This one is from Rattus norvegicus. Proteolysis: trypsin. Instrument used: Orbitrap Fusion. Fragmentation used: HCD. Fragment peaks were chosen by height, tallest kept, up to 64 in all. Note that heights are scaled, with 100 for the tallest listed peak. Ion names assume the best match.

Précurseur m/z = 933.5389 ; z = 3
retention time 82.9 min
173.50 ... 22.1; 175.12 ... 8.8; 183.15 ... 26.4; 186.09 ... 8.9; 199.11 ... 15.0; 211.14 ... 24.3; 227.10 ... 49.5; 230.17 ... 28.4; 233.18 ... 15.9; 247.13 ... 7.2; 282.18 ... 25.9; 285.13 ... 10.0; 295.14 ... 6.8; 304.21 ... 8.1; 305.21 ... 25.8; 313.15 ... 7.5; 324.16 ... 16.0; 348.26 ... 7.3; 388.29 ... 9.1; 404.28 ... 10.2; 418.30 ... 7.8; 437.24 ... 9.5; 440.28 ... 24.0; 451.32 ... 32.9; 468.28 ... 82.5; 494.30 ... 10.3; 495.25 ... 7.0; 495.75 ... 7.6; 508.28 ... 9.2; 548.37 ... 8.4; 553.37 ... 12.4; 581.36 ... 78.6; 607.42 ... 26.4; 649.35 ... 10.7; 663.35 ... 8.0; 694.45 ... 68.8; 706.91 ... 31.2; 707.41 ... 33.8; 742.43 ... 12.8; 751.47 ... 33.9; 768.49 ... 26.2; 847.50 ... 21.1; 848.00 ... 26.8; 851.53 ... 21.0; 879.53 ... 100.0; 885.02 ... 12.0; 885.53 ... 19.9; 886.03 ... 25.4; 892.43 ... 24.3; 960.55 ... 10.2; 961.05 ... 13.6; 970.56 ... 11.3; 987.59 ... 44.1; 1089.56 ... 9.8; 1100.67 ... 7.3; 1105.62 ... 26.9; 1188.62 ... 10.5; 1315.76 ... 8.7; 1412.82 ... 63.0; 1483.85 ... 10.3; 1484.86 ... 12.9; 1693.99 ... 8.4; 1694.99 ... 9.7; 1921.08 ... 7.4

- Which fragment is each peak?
  451.32 → y1
607.42 → y2
304.21 → y2^2
987.59 → y6
494.30 → y6^2
1100.67 → y7
1412.82 → y11
706.91 → y11^2
742.43 → y12^2
1693.99 → y14
847.50 → y14^2
960.55 → y16^2
468.28 → b1
581.36 → b2
694.45 → b3
751.47 → b4
879.53 → b5
1105.62 → b7
1315.76 → b9
1483.85 → b11
970.56 → y6-17
440.28 → a1
553.37 → a2
851.53 → a5
183.15 → int(PL-28)
186.09 → int(GQ)
199.11 → int(PE-28)
211.14 → int(PL)
227.10 → int(PE)
282.18 → int(PLA)
313.15 → int(APGS)
324.16 → int(PEP)
437.24 → int(PEPL)
508.28 → int(PEPLA)
305.21 → whole tag
707.41 → y11^2 iso1
848.00 → y14^2 iso1
961.05 → y16^2 iso1
1484.86 → b11 iso1
1694.99 → y14 iso1

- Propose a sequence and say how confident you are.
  {"(tmtpro)-YLLGQPEPLAPGSALPAPDRK(tmtpro)": "99%"}

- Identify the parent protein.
  E3 ubiquitin-protein ligase RNF123 (Rnf123, D3ZXK7), residues 1192 to 1212.

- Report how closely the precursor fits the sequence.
  The calculated m/z is 933.5402, so the error is -1.4 ppm.

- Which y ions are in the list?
  y1, y2, y6, y7, y11, y12, y14 and y16.